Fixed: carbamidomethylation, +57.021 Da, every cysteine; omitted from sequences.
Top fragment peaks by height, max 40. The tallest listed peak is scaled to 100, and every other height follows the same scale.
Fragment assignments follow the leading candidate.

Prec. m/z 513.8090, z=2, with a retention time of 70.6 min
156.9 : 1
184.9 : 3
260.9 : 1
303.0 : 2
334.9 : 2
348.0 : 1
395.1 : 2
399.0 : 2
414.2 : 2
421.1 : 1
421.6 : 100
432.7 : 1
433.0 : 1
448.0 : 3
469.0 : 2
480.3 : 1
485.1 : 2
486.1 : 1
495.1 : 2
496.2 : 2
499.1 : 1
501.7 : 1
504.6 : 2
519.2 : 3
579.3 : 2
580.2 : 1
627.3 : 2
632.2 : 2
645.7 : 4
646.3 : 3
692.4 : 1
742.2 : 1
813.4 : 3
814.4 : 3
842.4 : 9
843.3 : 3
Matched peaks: b2 (184.9), b4 (395.1), y7++ (421.6), y3 (448.0), y4 (519.2), b6 (579.3), b6 iso1 (580.2), y7 (842.4), y7 iso1 (843.3)
Top hit: AIPLLAICR
Assignment confidence: confident, 98%
Chemical formula: C46H83N13O11S
Monoisotopic mass: 1025.6056 Da
Precursor mass error: -2.1 ppm
Share of listed intensity explained: 72%

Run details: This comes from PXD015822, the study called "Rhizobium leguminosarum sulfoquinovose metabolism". Source species: Rhizobium cf. leguminosarum. Sample details: material: whole cell lysate; treatment: sulfoquinovose. Proteins were cut into peptides with trypsin. Acquisition details: instrument LTQ Orbitrap Elite, fragmentation CID. MS2 resolution: low (0.5 m/z tolerance).